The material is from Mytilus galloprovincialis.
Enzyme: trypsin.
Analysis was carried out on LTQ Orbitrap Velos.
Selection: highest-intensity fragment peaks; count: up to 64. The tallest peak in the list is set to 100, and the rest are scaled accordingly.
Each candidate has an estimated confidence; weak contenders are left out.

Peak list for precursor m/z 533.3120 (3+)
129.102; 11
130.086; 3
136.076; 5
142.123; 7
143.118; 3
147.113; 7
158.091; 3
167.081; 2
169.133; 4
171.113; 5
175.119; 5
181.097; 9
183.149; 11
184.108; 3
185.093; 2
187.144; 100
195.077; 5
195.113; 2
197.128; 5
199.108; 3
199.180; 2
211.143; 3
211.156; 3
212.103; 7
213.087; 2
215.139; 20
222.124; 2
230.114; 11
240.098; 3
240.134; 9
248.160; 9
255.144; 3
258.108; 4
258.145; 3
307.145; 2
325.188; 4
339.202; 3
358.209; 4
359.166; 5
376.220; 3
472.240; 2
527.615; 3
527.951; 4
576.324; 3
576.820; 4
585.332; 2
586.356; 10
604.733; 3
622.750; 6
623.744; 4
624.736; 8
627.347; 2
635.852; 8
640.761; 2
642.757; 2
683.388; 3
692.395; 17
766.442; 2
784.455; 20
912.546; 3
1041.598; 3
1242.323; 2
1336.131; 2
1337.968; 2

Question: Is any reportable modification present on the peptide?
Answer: No, none.

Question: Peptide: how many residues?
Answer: It has 14 residues.

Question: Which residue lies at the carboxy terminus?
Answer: K = lysine.

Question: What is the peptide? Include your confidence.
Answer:
1) TIITQEKPTPIQTK	high

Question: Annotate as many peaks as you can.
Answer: 129.102 y1-H2O, 130.086 y1-NH3, 147.113 y1, 171.113 int(PT-CO), 181.097 int(PT-H2O), 183.149 int(PI-CO), 187.144 a2, 197.128 b2-H2O, 199.108 int(PT), 211.143 int(PI), 212.103 int(TQ-H2O), 215.139 b2, 230.114 int(TQ), 240.098 int(QE-H2O), 240.134 int(EK-H2O), 248.160 y2, 258.108 int(QE), 258.145 int(EK), 339.202 int(PIQ), 358.209 y3-H2O, 376.220 y3, 472.240 int(ITQE), 576.324 y10-H2O²⁺, 576.820 y10-NH3²⁺, 585.332 y10²⁺, 586.356 y5, 627.347 y11-NH3²⁺, 635.852 y11²⁺, 683.388 y12-H2O²⁺, 692.395 y12²⁺, 766.442 y7-H2O, 784.455 y7, 912.546 y8, 1041.598 y9

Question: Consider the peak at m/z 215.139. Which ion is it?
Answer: m/z 215.139 represents b2, namely the first 2 residues (TI), charge 1+.

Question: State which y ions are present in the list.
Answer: y1, y2, y3, y5, y7, y8, y9, y10, y11 and y12.

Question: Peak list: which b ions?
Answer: b2.

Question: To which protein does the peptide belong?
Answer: EF-hand domain-containing protein (MGAL_10B052765, A0A8B6EQ50), residues 101 to 114.